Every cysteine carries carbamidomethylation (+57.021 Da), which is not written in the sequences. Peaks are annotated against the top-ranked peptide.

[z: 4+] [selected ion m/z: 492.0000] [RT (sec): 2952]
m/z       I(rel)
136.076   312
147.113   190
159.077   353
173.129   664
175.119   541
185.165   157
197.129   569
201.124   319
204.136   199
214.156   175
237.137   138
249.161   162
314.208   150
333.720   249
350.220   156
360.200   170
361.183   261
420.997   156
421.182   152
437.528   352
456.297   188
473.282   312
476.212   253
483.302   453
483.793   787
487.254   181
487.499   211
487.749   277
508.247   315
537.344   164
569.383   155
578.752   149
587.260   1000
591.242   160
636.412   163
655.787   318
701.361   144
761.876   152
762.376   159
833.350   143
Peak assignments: {"int. LS-28": 173.129, "y(1)": 175.119, "int. LS": 201.124, "a(2)": 214.156, "int. VH": 237.137, "int. LSI": 314.208, "int. LVH": 350.220, "y(3)": 361.183, "y(11)^3": 437.528, "y(4)": 476.212, "p-18^4": 487.254, "p-17^4": 487.499, "p-17^4 iso1": 487.749, "y(13)^3": 508.247, "b(5)-18": 537.344, "y(10)-17^2": 578.752, "y(10)^2": 587.260, "y(5)": 591.242, "b(6)-18": 636.412, "y(11)^2": 655.787, "y(13)^2": 761.876, "y(13)^2 iso1": 762.376, "y(7)": 833.350}
Candidates, best first:
1. QLSILVHPDKNQDDADR via the M+1 peak, fairly high, 85%
PTMs: none; Matched intensity: 58%; Bond coverage: 8 of 16; Taxon: Homo sapiens; Order not fixed by the main ion series: Q1-I4, L5-V6, P8-K10, N11-Q12, A15-D16

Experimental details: The sample analysed here came from Homo sapiens. Sample conditions: material: cord blood-derived erythroid cells; fraction: SCX fraction 4; method: Q Exactive, label-free. Protein cleavage by trypsin. How were the ions fragmented? By HCD.